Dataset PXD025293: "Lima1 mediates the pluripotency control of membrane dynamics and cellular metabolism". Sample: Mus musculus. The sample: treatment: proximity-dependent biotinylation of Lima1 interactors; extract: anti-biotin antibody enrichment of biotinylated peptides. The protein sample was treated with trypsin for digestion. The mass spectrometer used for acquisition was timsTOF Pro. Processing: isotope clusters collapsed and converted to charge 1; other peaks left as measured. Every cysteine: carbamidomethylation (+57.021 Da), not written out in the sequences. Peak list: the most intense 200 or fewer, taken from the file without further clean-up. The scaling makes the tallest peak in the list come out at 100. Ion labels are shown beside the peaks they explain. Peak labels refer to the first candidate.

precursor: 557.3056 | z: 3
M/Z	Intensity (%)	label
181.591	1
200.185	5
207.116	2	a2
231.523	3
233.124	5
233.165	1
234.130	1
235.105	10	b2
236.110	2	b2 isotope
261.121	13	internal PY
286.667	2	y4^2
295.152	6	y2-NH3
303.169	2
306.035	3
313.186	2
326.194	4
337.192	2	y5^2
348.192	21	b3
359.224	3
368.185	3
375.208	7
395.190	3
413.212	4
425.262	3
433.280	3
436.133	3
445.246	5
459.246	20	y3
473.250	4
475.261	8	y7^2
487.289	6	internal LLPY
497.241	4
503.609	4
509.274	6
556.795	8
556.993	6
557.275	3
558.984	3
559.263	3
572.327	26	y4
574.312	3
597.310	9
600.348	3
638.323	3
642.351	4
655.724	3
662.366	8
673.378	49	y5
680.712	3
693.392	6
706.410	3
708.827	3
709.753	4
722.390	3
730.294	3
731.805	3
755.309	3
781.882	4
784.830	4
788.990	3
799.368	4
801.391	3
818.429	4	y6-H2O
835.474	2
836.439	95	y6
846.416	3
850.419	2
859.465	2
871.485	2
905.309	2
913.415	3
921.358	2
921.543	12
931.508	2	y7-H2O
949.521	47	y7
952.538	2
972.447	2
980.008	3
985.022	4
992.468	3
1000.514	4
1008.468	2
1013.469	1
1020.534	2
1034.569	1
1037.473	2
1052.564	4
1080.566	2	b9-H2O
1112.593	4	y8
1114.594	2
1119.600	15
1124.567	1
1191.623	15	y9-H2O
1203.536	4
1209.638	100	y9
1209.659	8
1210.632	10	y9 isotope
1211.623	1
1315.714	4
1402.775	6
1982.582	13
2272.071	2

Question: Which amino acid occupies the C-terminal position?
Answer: Arginine, written R.

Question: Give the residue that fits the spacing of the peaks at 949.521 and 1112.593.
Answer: The residue matching the gap of 163.072 is tyrosine (Y), residue mass 163.063.

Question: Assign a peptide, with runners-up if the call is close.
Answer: YALLPYLYTLFHR
Certainty: 0.99

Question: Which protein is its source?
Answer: Lysosomal alpha-glucosidase (Gaa, P70699), residues 703 to 715.

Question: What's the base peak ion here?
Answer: It is y9 at m/z 1209.638: the last 9 residues (PYLYTLFHR), charge 1+.